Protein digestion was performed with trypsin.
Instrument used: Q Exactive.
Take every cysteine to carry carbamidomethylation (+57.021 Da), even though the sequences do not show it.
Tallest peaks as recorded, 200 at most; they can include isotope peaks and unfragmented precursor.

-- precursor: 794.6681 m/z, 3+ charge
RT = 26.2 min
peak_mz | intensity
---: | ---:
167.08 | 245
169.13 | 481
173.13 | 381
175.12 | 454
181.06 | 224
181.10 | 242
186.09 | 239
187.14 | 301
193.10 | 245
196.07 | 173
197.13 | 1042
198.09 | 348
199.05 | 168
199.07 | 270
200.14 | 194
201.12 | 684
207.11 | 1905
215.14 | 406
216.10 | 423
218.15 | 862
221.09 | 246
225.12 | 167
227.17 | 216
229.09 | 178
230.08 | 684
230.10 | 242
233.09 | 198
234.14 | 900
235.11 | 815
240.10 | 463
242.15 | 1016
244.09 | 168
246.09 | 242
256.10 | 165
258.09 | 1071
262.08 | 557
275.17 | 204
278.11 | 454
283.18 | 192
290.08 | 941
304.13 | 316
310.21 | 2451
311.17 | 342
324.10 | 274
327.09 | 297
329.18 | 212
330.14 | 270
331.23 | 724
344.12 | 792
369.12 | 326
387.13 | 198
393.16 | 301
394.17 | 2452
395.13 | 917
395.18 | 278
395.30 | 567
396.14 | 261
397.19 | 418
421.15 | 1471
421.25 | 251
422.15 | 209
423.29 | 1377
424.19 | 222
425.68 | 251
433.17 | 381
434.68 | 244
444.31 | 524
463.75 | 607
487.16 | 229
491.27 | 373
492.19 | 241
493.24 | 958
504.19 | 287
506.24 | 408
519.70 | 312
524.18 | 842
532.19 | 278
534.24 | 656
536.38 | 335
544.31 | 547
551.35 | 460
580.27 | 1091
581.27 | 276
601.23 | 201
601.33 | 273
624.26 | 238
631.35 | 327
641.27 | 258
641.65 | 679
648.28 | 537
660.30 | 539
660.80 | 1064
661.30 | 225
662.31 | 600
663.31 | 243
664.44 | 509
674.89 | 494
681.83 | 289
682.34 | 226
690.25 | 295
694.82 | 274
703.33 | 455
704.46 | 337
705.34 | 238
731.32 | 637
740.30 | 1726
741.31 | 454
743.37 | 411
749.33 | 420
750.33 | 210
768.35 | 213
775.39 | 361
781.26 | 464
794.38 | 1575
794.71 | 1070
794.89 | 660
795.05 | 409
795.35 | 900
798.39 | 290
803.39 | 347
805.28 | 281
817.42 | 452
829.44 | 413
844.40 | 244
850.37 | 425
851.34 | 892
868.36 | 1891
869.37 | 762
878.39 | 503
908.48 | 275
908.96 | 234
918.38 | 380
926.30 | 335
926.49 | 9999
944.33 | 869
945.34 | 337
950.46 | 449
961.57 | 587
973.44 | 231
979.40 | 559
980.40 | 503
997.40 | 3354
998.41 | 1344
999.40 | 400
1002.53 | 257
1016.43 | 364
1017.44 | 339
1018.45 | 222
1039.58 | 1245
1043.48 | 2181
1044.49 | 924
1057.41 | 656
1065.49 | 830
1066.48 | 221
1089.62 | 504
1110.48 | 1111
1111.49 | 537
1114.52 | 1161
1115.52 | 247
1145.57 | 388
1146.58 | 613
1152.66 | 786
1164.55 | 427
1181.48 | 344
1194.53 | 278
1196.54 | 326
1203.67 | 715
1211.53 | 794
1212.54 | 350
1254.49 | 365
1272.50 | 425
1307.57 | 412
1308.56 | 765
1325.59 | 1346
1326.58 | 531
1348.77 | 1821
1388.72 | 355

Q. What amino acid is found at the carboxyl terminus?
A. It is lysine (K).

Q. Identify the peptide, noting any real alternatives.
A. AYCEPCYINTLEQCSVCSK
Confidence: 99%

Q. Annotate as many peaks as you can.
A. 997.40: y8 | 394.17: y3 | 207.11: a2 | 868.36: y7 | 740.30: y6 | 421.15: internal PCY | 998.41: y8 isotope | 1110.48: y9 | 580.27: y5 | 493.24: y4 | 395.13: b3 | 234.14: y2 | 851.34: y7-NH3 | 944.33: b7 | 524.18: b4 | 235.11: b2 | 1211.53: y10 | 869.37: y7 isotope | 534.24: internal PCYI | 1057.41: b8 | 979.40: y8-H2O | 648.28: internal PCYIN | 1111.49: y9 isotope | 980.40: y8-H2O isotope | 781.26: b6 | 741.31: y6 isotope | 1272.50: b10 | 749.33: internal PCYINT | 1307.57: y11-H2O | 999.40: y8 2nd isotope | 1254.49: b10-H2O | 1212.54: y10 isotope | 311.17: internal INT-H2O | 926.30: b7-H2O | 369.12: internal CEP-H2O | 395.18: y3 isotope | 581.27: y5 isotope | 425.68: y7-H2O 2+ | 434.68: y7 2+ | 329.18: internal INT | 750.33: internal PCYINT isotope | 422.15: internal PCY isotope | 387.13: internal CEP

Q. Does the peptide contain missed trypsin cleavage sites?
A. None.